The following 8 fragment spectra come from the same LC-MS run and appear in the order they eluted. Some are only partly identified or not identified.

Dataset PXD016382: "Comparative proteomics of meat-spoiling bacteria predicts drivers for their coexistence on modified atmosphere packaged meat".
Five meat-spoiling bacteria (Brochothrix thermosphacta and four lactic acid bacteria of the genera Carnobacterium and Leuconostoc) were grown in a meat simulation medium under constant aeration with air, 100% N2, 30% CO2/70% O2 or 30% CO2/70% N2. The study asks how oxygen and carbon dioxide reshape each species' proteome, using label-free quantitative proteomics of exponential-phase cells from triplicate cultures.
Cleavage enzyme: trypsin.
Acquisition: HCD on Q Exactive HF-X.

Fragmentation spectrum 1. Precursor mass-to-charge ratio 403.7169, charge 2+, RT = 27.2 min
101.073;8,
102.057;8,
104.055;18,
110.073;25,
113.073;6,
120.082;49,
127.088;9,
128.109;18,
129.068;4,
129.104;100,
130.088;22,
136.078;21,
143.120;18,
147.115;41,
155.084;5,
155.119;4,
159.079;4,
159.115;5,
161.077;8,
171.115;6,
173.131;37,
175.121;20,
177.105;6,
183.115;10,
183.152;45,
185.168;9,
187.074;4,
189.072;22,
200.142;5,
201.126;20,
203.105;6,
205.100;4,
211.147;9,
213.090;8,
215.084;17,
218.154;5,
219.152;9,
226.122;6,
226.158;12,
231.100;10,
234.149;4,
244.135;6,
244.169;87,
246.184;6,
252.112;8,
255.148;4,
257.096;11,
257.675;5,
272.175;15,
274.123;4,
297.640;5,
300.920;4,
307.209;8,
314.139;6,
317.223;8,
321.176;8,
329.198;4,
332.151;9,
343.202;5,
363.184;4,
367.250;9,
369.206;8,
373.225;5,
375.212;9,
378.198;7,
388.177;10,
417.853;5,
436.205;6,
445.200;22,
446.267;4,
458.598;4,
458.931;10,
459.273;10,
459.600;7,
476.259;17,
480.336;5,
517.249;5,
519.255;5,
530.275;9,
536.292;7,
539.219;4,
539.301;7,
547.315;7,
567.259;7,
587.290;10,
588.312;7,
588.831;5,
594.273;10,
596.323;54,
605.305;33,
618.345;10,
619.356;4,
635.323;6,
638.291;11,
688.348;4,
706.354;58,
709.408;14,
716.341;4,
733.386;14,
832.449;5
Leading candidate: VTETMPK with an M+1 precursor
Estimated probability: 99%
Alternative assignments: none found
Labelled peaks: [(102.057, "Imm-E"), (104.055, "Imm-M"), (129.104, "y(1)-H2O"), (130.088, "y(1)-NH3"), (147.115, "y(1)"), (173.131, "a(2)"), (183.115, "b(2)-H2O"), (201.126, "b(2)"), (226.158, "y(2)-H2O"), (244.169, "y(2)"), (314.139, "int TET-H2O"), (332.151, "int TET"), (375.212, "y(3)"), (476.259, "y(4)"), (587.290, "y(5)-H2O"), (605.305, "y(5)"), (688.348, "y(6)-H2O"), (706.354, "y(6)")]

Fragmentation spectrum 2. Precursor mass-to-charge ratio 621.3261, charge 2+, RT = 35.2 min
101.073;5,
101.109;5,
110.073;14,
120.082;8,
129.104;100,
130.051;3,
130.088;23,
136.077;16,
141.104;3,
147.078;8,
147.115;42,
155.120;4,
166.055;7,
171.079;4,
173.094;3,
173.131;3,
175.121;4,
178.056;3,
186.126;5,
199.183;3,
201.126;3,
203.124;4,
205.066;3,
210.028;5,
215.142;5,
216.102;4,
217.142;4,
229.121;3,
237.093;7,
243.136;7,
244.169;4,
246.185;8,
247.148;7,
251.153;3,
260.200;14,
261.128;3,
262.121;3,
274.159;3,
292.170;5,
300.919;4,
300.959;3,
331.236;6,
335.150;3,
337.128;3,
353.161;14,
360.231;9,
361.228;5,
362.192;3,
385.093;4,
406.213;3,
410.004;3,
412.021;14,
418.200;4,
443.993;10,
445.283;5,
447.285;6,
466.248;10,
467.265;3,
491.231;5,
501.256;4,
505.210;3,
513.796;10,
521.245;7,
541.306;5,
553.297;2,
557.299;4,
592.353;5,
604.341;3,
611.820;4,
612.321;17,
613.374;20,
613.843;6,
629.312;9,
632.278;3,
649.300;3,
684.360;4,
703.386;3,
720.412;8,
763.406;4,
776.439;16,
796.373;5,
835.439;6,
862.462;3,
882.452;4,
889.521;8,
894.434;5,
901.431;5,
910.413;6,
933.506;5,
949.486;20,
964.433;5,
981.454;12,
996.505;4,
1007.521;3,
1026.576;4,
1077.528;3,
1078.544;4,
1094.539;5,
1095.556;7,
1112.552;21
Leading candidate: KYNDQFNALK with an M+1 precursor
Estimated probability: 99%
Alternative assignments: none found
Labelled peaks: [(101.073, "Imm-Q"), (101.109, "a(1)"), (120.082, "Imm-F"), (129.104, "y(1)-H2O"), (130.088, "y(1)-NH3"), (136.077, "Imm-Y"), (147.115, "y(1)"), (260.200, "y(2)"), (274.159, "b(2)-H2O"), (292.170, "b(2)"), (331.236, "y(3)"), (406.213, "b(3)"), (445.283, "y(4)"), (491.231, "b(8)²⁺"), (505.210, "int NDQF"), (521.245, "b(4)"), (592.353, "y(5)"), (611.820, "p-H2O²⁺"), (612.321, "p-H2O²⁺ 13C"), (632.278, "b(5)-NH3"), (649.300, "b(5)"), (703.386, "y(6)-NH3"), (720.412, "y(6)"), (796.373, "b(6)"), (835.439, "y(7)"), (910.413, "b(7)"), (949.486, "y(8)"), (964.433, "b(8)-NH3"), (981.454, "b(8)"), (1094.539, "b(9)"), (1112.552, "y(9)")]

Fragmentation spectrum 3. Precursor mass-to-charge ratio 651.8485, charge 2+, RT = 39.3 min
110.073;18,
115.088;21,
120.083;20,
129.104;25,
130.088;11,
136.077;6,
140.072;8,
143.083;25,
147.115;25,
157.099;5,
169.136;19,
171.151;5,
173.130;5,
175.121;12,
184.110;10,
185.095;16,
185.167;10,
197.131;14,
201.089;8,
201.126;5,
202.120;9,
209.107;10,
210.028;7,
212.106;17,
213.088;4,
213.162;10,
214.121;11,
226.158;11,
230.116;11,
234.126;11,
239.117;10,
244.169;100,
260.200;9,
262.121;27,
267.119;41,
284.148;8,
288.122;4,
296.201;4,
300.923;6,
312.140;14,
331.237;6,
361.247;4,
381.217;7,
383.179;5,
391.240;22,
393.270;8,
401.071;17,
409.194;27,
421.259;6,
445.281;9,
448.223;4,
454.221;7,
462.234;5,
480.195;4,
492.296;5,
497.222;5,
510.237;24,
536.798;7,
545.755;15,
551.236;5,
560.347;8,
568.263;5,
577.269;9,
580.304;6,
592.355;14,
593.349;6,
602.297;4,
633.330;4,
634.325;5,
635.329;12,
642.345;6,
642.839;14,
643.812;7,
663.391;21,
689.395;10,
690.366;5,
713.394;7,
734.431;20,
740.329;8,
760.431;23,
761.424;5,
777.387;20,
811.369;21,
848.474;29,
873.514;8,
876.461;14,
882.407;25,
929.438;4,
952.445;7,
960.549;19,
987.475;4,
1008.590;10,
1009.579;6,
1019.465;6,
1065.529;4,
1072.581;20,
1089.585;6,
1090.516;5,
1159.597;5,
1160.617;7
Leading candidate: QTPVVSIEGM(+15.99)PK with an M+1 precursor
Estimated probability: 99%
Alternative assignments: none found
Labelled peaks: [(129.104, "y(1)-H2O"), (130.088, "y(1)-NH3"), (147.115, "y(1)"), (202.120, "a(2)"), (212.106, "b(2)-H2O"), (213.088, "b(2)-NH3"), (226.158, "y(2)-H2O"), (230.116, "b(2)"), (244.169, "y(2)"), (296.201, "int PVV"), (448.223, "y(4)"), (536.798, "y(10)²⁺"), (577.269, "y(5)"), (642.345, "p-H2O²⁺"), (642.839, "p-NH3²⁺"), (690.366, "y(6)"), (713.394, "y(7)-CH4SO"), (777.387, "y(7)"), (876.461, "y(8)"), (1008.590, "y(10)-CH4SO"), (1072.581, "y(10)")]

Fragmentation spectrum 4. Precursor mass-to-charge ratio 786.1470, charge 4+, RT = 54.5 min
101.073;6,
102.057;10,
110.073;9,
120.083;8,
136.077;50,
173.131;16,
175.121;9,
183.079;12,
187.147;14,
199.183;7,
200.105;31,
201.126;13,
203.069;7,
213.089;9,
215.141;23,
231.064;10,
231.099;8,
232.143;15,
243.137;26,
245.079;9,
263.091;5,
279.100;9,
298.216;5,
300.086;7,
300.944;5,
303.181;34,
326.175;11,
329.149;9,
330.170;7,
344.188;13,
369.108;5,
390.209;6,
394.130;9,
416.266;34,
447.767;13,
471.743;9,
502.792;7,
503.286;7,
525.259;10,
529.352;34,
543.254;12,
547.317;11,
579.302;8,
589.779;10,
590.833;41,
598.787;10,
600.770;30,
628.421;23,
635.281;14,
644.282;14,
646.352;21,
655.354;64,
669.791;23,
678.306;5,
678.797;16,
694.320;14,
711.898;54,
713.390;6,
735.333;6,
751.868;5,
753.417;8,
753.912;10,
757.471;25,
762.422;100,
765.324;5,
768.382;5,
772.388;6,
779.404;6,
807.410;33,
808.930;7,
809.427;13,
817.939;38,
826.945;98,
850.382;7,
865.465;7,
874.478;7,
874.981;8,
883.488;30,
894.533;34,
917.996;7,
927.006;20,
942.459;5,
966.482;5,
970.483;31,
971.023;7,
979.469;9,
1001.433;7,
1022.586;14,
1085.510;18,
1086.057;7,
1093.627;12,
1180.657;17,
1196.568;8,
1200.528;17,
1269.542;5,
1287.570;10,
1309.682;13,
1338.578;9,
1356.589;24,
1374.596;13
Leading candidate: AQELHDLYDDSSLETLESAQHEVIIAGR with an M+2 precursor
Estimated probability: 99%
Alternative assignments: none found
Labelled peaks: [(101.073, "Imm-Q"), (102.057, "Imm-E"), (110.073, "Imm-H"), (136.077, "Imm-Y"), (173.131, "int SL-CO"), (175.121, "y(1)"), (183.079, "b(2)-NH3"), (187.147, "int TL-CO"), (200.105, "b(2)"), (201.126, "int SL"), (203.069, "int DS"), (213.089, "int ET-H2O"), (215.141, "int TL"), (231.064, "int DD"), (231.099, "int ET"), (232.143, "y(2)"), (243.137, "int EL"), (279.100, "int YD"), (298.216, "int IIA"), (303.181, "y(3)"), (326.175, "int LET-H2O"), (329.149, "b(3)"), (330.170, "int SLE"), (344.188, "int LET"), (394.130, "int YDD"), (416.266, "y(4)"), (447.767, "y(8)²⁺"), (502.792, "y(9)-H2O²⁺"), (503.286, "y(9)-NH3²⁺"), (529.352, "y(5)"), (543.254, "b(9)²⁺"), (547.317, "y(10)²⁺"), (579.302, "b(5)"), (590.833, "y(11)²⁺"), (600.770, "b(10)²⁺"), (628.421, "y(6)"), (635.281, "b(11)-H2O²⁺"), (644.282, "b(11)²⁺"), (646.352, "y(12)-H2O²⁺"), (655.354, "y(12)²⁺"), (678.797, "b(12)-H2O²⁺"), (694.320, "b(6)"), (711.898, "y(13)²⁺"), (735.333, "b(13)-H2O²⁺"), (753.417, "y(14)-H2O²⁺"), (753.912, "y(14)-NH3²⁺"), (757.471, "y(7)"), (762.422, "y(14)²⁺"), (807.410, "b(7)"), (817.939, "y(15)-H2O²⁺"), (826.945, "y(15)²⁺"), (850.382, "b(15)-H2O²⁺"), (874.478, "y(16)-H2O²⁺"), (874.981, "y(16)-NH3²⁺"), (883.488, "y(16)²⁺"), (894.533, "y(8)"), (917.996, "y(17)-H2O²⁺"), (927.006, "y(17)²⁺"), (970.483, "b(8)"), (1022.586, "y(9)"), (1085.510, "b(9)"), (1093.627, "y(10)"), (1180.657, "y(11)"), (1200.528, "b(10)"), (1287.570, "b(11)"), (1356.589, "b(12)-H2O"), (1374.596, "b(12)")]

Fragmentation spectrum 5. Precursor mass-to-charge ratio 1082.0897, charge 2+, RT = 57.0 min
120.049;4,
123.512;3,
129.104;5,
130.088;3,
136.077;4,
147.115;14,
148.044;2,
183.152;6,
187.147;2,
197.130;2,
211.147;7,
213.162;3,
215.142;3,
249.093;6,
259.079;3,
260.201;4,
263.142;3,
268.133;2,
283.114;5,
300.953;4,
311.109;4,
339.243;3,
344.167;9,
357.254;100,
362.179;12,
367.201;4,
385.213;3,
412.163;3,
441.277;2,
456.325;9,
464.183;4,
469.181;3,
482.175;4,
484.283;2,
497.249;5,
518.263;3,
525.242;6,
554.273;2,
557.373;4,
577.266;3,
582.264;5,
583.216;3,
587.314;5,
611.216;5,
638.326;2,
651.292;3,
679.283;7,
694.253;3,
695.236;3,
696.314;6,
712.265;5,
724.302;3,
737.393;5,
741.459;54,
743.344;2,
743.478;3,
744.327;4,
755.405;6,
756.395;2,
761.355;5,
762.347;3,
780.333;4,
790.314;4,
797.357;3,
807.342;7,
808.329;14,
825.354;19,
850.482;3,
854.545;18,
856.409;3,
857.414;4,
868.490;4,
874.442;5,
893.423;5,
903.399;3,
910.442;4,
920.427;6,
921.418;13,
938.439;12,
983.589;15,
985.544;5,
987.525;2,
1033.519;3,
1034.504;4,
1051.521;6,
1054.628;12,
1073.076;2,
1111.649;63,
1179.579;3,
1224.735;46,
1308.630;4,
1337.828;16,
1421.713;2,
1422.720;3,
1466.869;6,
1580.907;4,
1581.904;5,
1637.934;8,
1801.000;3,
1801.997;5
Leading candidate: ITM(+15.99)YGNEILGAELPSTVPLK with an M+1 precursor
Estimated probability: 99%
Alternative assignments: none found
Labelled peaks: [(129.104, "y(1)-H2O"), (130.088, "y(1)-NH3"), (136.077, "Imm-Y"), (147.115, "y(1)"), (183.152, "int LP-CO"), (187.147, "a(2)"), (197.130, "b(2)-H2O"), (211.147, "int LP"), (215.142, "b(2)"), (249.093, "int TM(+15.99)"), (260.201, "y(2)"), (283.114, "int M(+15.99)Y-CO"), (311.109, "int M(+15.99)Y"), (339.243, "y(3)-H2O"), (344.167, "b(3)-H2O"), (357.254, "y(3)"), (362.179, "b(3)"), (385.213, "int PSTV"), (456.325, "y(4)"), (464.183, "int YGNE"), (469.181, "int TM(+15.99)YG"), (482.175, "int M(+15.99)YGN"), (497.249, "a(4)"), (525.242, "b(4)"), (554.273, "a(5)"), (557.373, "y(5)"), (582.264, "b(5)"), (679.283, "b(6)-NH3"), (696.314, "b(6)"), (741.459, "y(7)"), (761.355, "b(7)-CH4SO"), (797.357, "a(7)"), (807.342, "b(7)-H2O"), (808.329, "b(7)-NH3"), (825.354, "b(7)"), (854.545, "y(8)"), (874.442, "b(8)-CH4SO"), (910.442, "a(8)"), (920.427, "b(8)-H2O"), (921.418, "b(8)-NH3"), (938.439, "b(8)"), (983.589, "y(9)"), (987.525, "b(9)-CH4SO"), (1033.519, "b(9)-H2O"), (1034.504, "b(9)-NH3"), (1051.521, "b(9)"), (1054.628, "y(10)"), (1073.076, "p-NH3²⁺"), (1111.649, "y(11)"), (1179.579, "b(11)"), (1224.735, "y(12)"), (1308.630, "b(12)"), (1337.828, "y(13)"), (1421.713, "b(13)"), (1422.720, "b(13) 13C"), (1466.869, "y(14)"), (1580.907, "y(15)"), (1581.904, "y(15) 13C"), (1637.934, "y(16)"), (1801.000, "y(17)"), (1801.997, "y(17) 13C")]

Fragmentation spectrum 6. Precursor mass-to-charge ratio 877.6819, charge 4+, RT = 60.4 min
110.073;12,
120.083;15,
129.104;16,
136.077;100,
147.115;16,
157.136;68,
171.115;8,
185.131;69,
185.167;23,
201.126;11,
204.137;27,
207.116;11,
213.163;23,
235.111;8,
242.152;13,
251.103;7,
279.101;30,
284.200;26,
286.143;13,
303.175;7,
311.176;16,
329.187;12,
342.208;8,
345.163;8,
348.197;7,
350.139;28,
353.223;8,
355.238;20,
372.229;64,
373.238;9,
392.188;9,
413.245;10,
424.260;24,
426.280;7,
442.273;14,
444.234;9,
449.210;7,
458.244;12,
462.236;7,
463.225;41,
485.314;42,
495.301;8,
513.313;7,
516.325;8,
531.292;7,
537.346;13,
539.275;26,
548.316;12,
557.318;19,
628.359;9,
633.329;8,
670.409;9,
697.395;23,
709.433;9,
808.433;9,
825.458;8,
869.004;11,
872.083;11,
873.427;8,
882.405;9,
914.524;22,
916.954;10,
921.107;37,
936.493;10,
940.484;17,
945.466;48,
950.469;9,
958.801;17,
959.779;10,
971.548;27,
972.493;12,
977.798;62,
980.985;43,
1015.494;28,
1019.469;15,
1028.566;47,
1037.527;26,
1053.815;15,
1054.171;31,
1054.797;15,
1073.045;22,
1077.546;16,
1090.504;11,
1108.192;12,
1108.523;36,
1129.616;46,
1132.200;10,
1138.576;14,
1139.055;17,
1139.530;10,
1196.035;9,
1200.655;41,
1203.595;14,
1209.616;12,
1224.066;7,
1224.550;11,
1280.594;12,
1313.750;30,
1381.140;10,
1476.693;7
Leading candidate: LAYDLGLFEDEWRPDEFYGIHDQPDLPAGK with an M+1 precursor
Estimated probability: 99%
Alternative assignments: none found
Labelled peaks: [(110.073, "Imm-H"), (120.083, "Imm-F"), (129.104, "y(1)-H2O"), (136.077, "Imm-Y"), (147.115, "y(1)"), (157.136, "a(2)"), (171.115, "int LG"), (185.131, "b(2)"), (204.137, "y(2)"), (207.116, "int AY-CO"), (235.111, "int AY"), (279.101, "int YD"), (284.200, "int LGL"), (286.143, "int DLG"), (348.197, "b(3)"), (350.139, "int AYD"), (372.229, "y(4)"), (392.188, "int YDL"), (449.210, "int YDLG"), (462.236, "y(9)-NH3²⁺"), (463.225, "b(4)"), (485.314, "y(5)"), (539.275, "y(10)²⁺"), (633.329, "b(6)"), (697.395, "y(7)"), (808.433, "y(8)-NH3"), (825.458, "y(8)"), (872.083, "y(22)³⁺"), (921.107, "y(23)³⁺"), (940.484, "y(9)"), (958.801, "y(24)³⁺"), (977.798, "y(25)³⁺"), (1015.494, "y(26)³⁺"), (1077.546, "y(10)"), (1108.192, "y(28)³⁺"), (1108.523, "y(28)³⁺ 13C"), (1381.140, "y(23)²⁺")]

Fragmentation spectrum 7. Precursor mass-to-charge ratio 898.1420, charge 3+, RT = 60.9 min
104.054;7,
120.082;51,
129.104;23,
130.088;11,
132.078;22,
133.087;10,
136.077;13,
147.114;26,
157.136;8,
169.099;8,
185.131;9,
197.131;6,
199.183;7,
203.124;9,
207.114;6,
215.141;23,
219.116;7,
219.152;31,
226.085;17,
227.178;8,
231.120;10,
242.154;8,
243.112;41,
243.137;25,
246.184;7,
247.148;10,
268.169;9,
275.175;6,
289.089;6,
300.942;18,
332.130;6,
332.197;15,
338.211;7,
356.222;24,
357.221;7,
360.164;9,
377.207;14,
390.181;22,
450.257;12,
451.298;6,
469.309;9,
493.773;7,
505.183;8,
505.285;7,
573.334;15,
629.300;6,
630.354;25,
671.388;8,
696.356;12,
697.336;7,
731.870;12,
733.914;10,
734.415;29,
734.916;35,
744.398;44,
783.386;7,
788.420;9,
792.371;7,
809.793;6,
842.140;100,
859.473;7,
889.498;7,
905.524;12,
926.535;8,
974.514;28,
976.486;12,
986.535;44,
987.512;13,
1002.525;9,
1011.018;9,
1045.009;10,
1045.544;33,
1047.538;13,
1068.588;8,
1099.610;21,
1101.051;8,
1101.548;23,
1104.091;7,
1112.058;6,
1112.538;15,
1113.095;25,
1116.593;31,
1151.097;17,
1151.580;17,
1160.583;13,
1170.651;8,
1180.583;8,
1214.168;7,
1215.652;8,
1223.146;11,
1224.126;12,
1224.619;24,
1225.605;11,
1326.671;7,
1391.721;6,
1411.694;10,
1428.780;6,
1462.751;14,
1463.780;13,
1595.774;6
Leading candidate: EILLMAYGADKADAIAAMVNGPVTEK with an M+1 precursor
Estimated probability: 99%
Alternative assignments: none found
Labelled peaks: [(104.054, "Imm-M"), (129.104, "y(1)-H2O"), (130.088, "y(1)-NH3"), (136.077, "Imm-Y"), (147.114, "y(1)"), (215.141, "a(2)"), (243.137, "b(2)"), (338.211, "b(3)-H2O"), (356.222, "b(3)"), (377.207, "y(3)"), (451.298, "b(4)-H2O"), (469.309, "b(4)"), (573.334, "y(5)"), (630.354, "y(6)"), (671.388, "b(6)"), (696.356, "b(13)²⁺"), (731.870, "b(14)²⁺"), (744.398, "y(7)"), (788.420, "b(15)²⁺"), (974.514, "y(9)"), (1011.018, "y(20)²⁺"), (1045.544, "y(10)"), (1112.058, "y(22)²⁺"), (1116.593, "y(11)"), (1391.721, "b(13)"), (1462.751, "b(14)")]

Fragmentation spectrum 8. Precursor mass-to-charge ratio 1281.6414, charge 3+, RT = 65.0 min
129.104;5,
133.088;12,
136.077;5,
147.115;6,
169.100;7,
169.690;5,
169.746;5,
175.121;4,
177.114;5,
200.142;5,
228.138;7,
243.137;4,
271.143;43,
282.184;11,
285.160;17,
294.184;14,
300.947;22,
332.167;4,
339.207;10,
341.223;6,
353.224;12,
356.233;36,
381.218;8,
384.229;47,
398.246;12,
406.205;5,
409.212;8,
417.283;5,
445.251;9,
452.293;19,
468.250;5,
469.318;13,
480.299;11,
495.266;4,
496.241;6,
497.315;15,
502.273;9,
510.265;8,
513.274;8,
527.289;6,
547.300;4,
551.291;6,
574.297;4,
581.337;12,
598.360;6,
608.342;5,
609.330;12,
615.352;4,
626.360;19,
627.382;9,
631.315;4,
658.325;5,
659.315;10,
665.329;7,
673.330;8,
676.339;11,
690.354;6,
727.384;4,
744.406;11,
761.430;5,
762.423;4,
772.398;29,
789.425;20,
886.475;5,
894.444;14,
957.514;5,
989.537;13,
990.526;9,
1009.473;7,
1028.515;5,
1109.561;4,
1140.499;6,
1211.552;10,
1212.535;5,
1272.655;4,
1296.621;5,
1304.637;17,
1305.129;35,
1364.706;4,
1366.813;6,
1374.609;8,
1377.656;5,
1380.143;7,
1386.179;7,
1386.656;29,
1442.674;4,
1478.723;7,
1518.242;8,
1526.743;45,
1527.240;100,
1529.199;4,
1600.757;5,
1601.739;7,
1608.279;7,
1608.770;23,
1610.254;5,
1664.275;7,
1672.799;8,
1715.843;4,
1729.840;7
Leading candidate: VGNLIEYPAIYPN(+0.98)MTALEHLNLYAMDTQNAADFK with an M+1 precursor
Estimated probability: 75%
Alternative assignments: VGNLIEYPAIYPNMTALEHLN(+0.98)LYAMDTQNAADFK with an M+1 precursor (10%)
Labelled peaks (top candidate): [(129.104, "a(2)"), (136.077, "Imm-Y"), (147.115, "y(1)"), (169.100, "int PA"), (200.142, "int NL-CO"), (228.138, "int NL"), (243.137, "int IE"), (271.143, "b(3)"), (282.184, "int PAI"), (285.160, "int GNL"), (294.184, "y(2)"), (332.167, "int YPA"), (341.223, "int NLI"), (356.233, "a(4)"), (384.229, "b(4)"), (398.246, "int GNLI"), (406.205, "int IEY"), (409.212, "y(3)"), (445.251, "int YPAI"), (469.318, "a(5)"), (496.241, "y(9)-H2O²⁺"), (497.315, "b(5)"), (551.291, "y(5)"), (598.360, "a(6)"), (608.342, "b(6)-H2O"), (609.330, "b(6)-NH3"), (626.360, "b(6)"), (665.329, "y(6)"), (761.430, "a(7)"), (772.398, "b(7)-NH3"), (789.425, "b(7)"), (886.475, "b(8)"), (894.444, "y(8)"), (957.514, "b(9)"), (1009.473, "y(9)"), (1140.499, "y(10)"), (1211.552, "y(11)"), (1296.621, "y(23)-NH3²⁺"), (1305.129, "y(23)²⁺"), (1374.609, "y(12)"), (1377.656, "y(24)-H2O²⁺"), (1386.656, "y(24)²⁺"), (1478.723, "y(26)²⁺"), (1518.242, "y(27)-H2O²⁺"), (1527.240, "y(27)²⁺"), (1601.739, "y(14)"), (1608.770, "y(28)²⁺"), (1664.275, "y(29)-H2O²⁺"), (1672.799, "b(30)-H2O²⁺"), (1729.840, "y(30)²⁺")]